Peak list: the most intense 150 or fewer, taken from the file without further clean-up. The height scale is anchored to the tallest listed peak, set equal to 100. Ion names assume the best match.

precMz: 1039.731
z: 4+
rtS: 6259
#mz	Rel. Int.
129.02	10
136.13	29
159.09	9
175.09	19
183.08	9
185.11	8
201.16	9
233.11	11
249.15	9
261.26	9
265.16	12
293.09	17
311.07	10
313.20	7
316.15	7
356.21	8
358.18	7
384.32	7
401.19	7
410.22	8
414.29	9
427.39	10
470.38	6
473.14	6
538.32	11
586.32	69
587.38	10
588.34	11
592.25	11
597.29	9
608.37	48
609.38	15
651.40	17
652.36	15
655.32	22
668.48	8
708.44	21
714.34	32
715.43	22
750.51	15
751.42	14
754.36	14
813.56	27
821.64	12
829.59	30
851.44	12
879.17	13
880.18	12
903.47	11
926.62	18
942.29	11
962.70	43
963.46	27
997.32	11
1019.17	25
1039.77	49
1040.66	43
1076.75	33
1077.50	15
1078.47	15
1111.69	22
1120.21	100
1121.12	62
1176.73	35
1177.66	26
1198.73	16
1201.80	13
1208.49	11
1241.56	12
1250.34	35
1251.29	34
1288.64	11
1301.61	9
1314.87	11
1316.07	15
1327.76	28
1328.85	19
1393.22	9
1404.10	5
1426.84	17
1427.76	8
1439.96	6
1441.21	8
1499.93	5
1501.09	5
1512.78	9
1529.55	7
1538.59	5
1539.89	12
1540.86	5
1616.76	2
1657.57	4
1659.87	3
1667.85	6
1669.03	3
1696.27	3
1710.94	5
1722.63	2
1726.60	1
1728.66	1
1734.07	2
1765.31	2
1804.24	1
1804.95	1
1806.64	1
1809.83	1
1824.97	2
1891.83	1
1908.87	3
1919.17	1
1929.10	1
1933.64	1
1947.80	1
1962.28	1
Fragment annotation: 175.09 [y1 +R], 608.37 [y5], 851.44 [y7 +QD], 1078.47 [y10 +AGV], 962.70 [y17 2+], 1019.17 [y18 2+ +I], 1076.75 [y19 2+ +D], 1120.21 [y20 2+ +S], 1176.73 [y21 2+ +L], 1250.34 [y22 2+ +F], 1314.87 [y23 2+ +E], 293.09 [b2 +YE], 592.25 [b5 +EGL], 942.29 [b8 +VHN], 708.44 [b12 2+], 1657.57 [b14 +LE], 829.59 [b14 2+], 1539.89 [b26 2+], 265.16 [a2], 136.13 [imm Y], 159.09 [imm W], 609.38 [y5 iso1]
Top hit: YEEGLVHNGWDDLEFLSDITEEDLEEAGVQDPAHKR [0.90]
Chemical formula: C181H267N47O66
Monoisotopic mass: 4154.8981 Da
Share of listed intensity explained: 34%
Cleavages seen: 15 of 35
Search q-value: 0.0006
Precursor neutral mass: 4154.895 Da

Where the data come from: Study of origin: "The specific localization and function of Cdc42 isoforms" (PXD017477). Species of origin: Homo sapiens. Sample conditions: strain: HEK; material: cell lysate; extract: GFP-Trap immunoprecipitation, on-bead trypsin/LysC digest; time: 2 days after transfection. The proteins underwent trypsin digestion. Run on Orbitrap Fusion, fragmented with HCD. The fragment scans are low resolution (about ±0.5 m/z).